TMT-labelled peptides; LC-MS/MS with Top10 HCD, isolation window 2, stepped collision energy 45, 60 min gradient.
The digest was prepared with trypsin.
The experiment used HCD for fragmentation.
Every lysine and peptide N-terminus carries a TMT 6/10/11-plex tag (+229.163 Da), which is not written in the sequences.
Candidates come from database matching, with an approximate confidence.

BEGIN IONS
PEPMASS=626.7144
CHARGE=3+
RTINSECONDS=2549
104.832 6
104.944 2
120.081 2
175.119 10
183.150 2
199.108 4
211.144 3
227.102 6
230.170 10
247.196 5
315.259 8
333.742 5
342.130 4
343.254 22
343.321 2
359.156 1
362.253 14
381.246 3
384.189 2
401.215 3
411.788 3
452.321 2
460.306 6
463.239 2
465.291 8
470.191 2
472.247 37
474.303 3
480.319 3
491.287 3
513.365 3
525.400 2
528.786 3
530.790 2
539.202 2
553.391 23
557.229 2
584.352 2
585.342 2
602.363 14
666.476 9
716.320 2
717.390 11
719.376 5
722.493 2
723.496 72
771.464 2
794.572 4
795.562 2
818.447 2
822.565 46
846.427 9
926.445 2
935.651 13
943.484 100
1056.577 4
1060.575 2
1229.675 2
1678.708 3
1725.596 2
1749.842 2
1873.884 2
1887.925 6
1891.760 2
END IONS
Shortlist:
* IPLIGVIPEDQSVLR, probability 0.90
Mods: only the fixed ones
Formula: C83[13C]4H149N20[15N]O24
Theoretical neutral mass: 1877.1189 Da
Matched intensity: 79%
Backbone bonds with an ion: 11 of 14
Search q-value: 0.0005
Precursor neutral mass: 1877.121 Da
Stretches of unproven order: P2-L3, S12-L14
Peak assignments:
- 175.12: y1
- 183.15: PL-CO internal
- 199.11: PE-CO internal
- 211.14: PL internal
- 227.10: PE internal
- 230.17: tag ion
- 315.26: a1
- 342.13: PED internal
- 343.25: b1
- 463.24: y8-H2O++
- 470.19: PEDQ internal
- 472.25: y8++
- 474.30: y4
- 480.32: PLIGV internal
- 525.40: a3
- 528.79: y9++
- 553.39: b3
- 584.35: y5-H2O
- 602.36: y5
- 666.48: b4
- 717.39: y6
- 723.50: b5
- 794.57: a6
- 822.57: b6
- 846.43: y7
- 935.65: b7
- 943.48: y8
- 1056.58: y9